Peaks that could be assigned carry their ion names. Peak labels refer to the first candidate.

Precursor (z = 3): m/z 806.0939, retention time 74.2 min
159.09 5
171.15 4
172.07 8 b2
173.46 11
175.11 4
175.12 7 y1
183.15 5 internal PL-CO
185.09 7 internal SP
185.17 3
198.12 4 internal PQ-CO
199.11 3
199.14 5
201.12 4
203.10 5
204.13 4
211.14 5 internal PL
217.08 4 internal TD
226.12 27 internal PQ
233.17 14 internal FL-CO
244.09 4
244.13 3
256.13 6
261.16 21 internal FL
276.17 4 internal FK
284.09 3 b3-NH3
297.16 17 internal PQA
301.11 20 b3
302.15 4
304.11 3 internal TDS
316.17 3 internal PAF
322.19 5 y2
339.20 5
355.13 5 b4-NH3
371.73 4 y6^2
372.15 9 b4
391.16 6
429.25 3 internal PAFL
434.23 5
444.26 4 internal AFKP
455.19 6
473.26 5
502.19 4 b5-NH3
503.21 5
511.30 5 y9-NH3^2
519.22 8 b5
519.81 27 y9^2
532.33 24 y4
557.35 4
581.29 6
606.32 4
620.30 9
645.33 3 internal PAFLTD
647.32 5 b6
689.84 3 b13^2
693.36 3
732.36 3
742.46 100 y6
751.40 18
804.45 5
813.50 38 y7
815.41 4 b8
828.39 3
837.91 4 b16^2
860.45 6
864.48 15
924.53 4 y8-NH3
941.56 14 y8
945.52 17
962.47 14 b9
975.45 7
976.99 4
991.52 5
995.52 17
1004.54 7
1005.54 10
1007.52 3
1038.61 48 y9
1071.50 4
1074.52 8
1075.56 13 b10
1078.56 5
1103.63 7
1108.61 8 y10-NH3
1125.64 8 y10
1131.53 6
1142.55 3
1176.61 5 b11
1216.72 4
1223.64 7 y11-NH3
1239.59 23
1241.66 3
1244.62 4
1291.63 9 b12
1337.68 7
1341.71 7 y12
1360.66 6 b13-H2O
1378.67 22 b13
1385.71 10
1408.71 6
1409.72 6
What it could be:
1. NGEAFKPAFLTDSPQAPLPIFR: very strong, 99%
Mods: none
Calculated mass: 2415.2587 Da
Share of listed intensity explained: 63%
Bonds covered: 17 of 21
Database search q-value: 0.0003
Neutral mass: 2415.260 Da
Stretches of unproven order: N1-G2, P7-A8, P17-L18, P19-I20

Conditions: Experimental condition: organism: mouse gut microbiome with Escherichia coli spike-in; material: feces peptides spiked with E. coli peptides; treatment: 13C-labeled E. coli peptide spike-in; dose: 2 atom% 13C. Protease used: trypsin. Spectra were recorded on Orbitrap Fusion using HCD fragmentation.